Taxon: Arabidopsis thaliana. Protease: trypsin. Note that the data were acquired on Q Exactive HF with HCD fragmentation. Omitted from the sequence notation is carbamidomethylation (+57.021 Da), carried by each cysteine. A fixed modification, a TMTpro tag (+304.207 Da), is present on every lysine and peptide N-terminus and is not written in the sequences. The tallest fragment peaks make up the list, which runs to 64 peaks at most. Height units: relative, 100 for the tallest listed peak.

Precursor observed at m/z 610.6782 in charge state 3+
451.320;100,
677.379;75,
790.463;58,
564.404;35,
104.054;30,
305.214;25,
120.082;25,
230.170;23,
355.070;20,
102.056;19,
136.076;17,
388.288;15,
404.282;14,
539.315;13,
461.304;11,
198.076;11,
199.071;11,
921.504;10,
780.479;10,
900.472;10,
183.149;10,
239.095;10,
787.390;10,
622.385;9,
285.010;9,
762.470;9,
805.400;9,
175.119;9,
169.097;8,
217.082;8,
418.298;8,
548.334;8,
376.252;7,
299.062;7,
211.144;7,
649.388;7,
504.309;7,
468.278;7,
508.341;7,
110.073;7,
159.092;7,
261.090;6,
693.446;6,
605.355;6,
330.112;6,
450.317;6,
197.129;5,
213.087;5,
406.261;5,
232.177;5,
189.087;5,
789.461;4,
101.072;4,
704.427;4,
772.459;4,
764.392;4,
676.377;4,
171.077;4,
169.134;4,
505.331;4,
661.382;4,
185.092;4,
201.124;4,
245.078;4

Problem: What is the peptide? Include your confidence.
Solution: VGSELMESEIK [secure, 99%]

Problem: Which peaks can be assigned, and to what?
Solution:
- 102.056: imm(E)
- 104.054: imm(M)
- 189.087: internal-SE-CO
- 199.071: internal-SE-H2O
- 217.082: internal-SE
- 261.090: internal-ME
- 305.214: whole tag
- 404.282: b1
- 451.320: y1
- 461.304: b2
- 548.334: b3
- 564.404: y2
- 649.388: a4
- 677.379: b4
- 693.446: y3
- 762.470: y4-H2O
- 772.459: b5-H2O
- 780.479: y4
- 790.463: b5
- 921.504: b6